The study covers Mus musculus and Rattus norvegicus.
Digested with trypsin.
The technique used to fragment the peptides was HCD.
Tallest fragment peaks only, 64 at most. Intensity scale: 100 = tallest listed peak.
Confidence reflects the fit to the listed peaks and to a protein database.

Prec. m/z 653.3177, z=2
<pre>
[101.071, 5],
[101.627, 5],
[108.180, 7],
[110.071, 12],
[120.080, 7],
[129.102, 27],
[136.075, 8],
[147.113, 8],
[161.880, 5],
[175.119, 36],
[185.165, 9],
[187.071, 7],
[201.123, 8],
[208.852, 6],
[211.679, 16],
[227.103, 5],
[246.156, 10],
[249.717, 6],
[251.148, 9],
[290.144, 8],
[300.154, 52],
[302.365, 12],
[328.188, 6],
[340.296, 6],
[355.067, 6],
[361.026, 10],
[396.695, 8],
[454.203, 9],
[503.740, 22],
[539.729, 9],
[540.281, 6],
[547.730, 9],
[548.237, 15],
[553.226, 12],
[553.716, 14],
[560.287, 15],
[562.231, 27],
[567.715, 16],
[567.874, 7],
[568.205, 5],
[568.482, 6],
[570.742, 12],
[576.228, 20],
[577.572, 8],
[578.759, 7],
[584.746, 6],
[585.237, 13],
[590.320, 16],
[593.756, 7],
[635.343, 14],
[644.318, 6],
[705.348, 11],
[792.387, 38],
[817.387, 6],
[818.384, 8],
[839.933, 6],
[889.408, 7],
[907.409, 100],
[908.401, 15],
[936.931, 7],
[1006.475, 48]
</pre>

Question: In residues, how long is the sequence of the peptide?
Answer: Peptide length = 12 residues.

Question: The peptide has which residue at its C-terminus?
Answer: Arginine, symbol R.

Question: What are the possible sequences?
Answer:
1. ADIVDSDTAKDR (99%)

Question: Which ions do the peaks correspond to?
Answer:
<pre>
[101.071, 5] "?",
[101.627, 5] "?",
[108.180, 7] "?",
[110.071, 12] "?",
[120.080, 7] "?",
[129.102, 27] "?",
[136.075, 8] "?",
[147.113, 8] "?",
[161.880, 5] "?",
[175.119, 36] "y1",
[185.165, 9] "?",
[187.071, 7] "b2",
[201.123, 8] "?",
[208.852, 6] "?",
[211.679, 16] "?",
[227.103, 5] "?",
[246.156, 10] "?",
[249.717, 6] "?",
[251.148, 9] "?",
[290.144, 8] "y2",
[300.154, 52] "b3",
[302.365, 12] "?",
[328.188, 6] "DIV internal",
[340.296, 6] "?",
[355.067, 6] "?",
[361.026, 10] "?",
[396.695, 8] "y7++",
[454.203, 9] "y8++",
[503.740, 22] "y9++",
[539.729, 9] "?",
[540.281, 6] "?",
[547.730, 9] "?",
[548.237, 15] "?",
[553.226, 12] "?",
[553.716, 14] "?",
[560.287, 15] "y10++",
[562.231, 27] "?",
[567.715, 16] "?",
[567.874, 7] "?",
[568.205, 5] "?",
[568.482, 6] "?",
[570.742, 12] "?",
[576.228, 20] "?",
[577.572, 8] "?",
[578.759, 7] "?",
[584.746, 6] "?",
[585.237, 13] "?",
[590.320, 16] "y5",
[593.756, 7] "?",
[635.343, 14] "?",
[644.318, 6] "parent-H2O++",
[705.348, 11] "y6",
[792.387, 38] "y7",
[817.387, 6] "?",
[818.384, 8] "?",
[839.933, 6] "?",
[889.408, 7] "y8-H2O",
[907.409, 100] "y8",
[908.401, 15] "y8 isotope",
[936.931, 7] "?",
[1006.475, 48] "y9"
</pre>

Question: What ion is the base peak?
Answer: The ion y8 accounts for m/z 907.409: the last 8 residues (DSDTAKDR), charge 1+.

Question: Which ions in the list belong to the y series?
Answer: y1, y2, y5, y6, y7, y8, y9 and y10.